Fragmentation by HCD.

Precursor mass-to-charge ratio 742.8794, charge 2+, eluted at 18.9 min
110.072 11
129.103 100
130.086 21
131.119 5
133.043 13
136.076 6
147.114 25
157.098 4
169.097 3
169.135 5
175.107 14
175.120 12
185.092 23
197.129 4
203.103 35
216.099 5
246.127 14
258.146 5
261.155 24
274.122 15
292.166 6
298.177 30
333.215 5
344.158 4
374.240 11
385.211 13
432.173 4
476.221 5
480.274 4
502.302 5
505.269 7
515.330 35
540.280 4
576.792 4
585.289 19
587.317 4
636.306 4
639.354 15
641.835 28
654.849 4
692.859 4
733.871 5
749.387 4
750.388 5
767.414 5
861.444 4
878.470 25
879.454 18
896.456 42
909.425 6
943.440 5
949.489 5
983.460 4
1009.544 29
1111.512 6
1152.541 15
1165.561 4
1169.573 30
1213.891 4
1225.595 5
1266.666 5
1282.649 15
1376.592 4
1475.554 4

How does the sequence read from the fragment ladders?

The precursor ion (m/z 742.8794, charge 2+) has a neutral mass of 1483.744 Da.

The y-ion series, read from the C-terminus, with a start of 19.018 (water plus a proton):
y1 147.114: +128.096 = K
y2 261.155: +114.041 = N
y3 374.240: +113.085 = L/I
y4 502.302: +128.062 = Q
y5 639.354: +137.052 = H
y6 767.414: +128.060 = Q
y7 896.456: +129.042 = E
y8 1009.544: +113.088 = L/I
y9 1169.573: +160.029 = C(+57.02)
y10 1282.649: +113.076 = L/I
From the end of the y ladder to the whole peptide (MH+): 202.10 = tentatively T + T

b series read N-terminus first; origin at a proton (1.007):
b2 203.103: +202.096 = a gap that could be A + M, or T + T
b4 476.221: +273.118 = a gap that could be C(+57.02) + L/I, or S + W
b? 983.460: +507.239 = unidentified residues
b? 1111.512: +128.052 = Q
MH+ minus water minus the last b ion: 355.23 = unidentified residues

Result: [202.096 Da]LC(cam)LEQHQLNK, incomplete where a mass is shown. Mass does not tell L from I, so L stands for either.

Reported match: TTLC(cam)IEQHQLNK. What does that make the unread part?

202.096 = TT (calculated 202.095)
Whole peptide: calculated 1483.745 Da, measured 1483.744.

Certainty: 0.99
Fragment matches: 147.114 y1 | 261.155 y2 | 374.240 y3 | 502.302 y4 | 639.354 y5 | 767.414 y6 | 896.456 y7 | 1009.544 y8 | 505.269 y8++ | 1169.573 y9 | 585.289 y9++ | 1282.649 y10 | 641.835 y10++ | 203.103 b2 | 476.221 b4 | 983.460 b8 | 1111.512 b9 | 129.103 y1-H2O | 130.086 y1-NH3 | 750.388 y6-NH3 | 1152.541 y9-NH3 | 185.092 b2-H2O | 298.177 b3-H2O | 175.107 a2 | 733.871 precursor-H2O++ | 246.127 int LC(cam)-CO | 274.122 int LC(cam) | 110.072 immonium H | 133.043 immonium C(cam)